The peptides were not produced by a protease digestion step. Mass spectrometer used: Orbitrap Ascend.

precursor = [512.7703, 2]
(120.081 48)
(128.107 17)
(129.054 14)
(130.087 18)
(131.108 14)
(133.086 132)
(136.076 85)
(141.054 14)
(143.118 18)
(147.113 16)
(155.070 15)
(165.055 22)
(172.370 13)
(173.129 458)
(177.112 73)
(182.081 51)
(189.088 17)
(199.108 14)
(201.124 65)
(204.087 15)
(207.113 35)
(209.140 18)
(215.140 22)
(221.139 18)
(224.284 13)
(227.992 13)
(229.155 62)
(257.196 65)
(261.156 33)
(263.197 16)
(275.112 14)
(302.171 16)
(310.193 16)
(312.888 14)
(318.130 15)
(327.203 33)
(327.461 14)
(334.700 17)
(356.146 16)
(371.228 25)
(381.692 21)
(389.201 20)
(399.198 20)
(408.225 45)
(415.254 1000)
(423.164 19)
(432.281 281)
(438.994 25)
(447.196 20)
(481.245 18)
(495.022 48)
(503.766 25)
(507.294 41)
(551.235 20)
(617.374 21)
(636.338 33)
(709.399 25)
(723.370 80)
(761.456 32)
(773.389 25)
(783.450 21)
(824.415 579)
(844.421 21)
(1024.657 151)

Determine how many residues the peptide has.
The peptide is 9 residues long.

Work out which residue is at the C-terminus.
K (lysine).

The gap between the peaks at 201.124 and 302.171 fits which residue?
A residue mass of 101.048, that of threonine (T), matches the observed gap of 101.047.

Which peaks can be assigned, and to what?
120.08	imm(F)
130.09	y1-NH3+
147.11	y1+
173.13	a2+
201.12	b2+
261.16	y2+
302.17	b3+
318.13	internal-TSE
389.20	b4+
408.23	y3+
503.77	p-H2O++
507.29	y4+
636.34	y5+
723.37	y6+
824.42	y7+

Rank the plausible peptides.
{"SITSEVFNK": "99%"}

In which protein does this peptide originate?
FACT complex subunit SPT16 (SUPT16H, Q9Y5B9), residues 188 to 196.

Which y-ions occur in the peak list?
y1, y2, y3, y4, y5, y6 and y7.

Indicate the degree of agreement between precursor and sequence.
The expected m/z is 512.7691, making the error +2.3 ppm.

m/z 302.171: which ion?
The annotation at m/z 302.171 is b3+, which stands for the first 3 residues (SIT), charge 1+.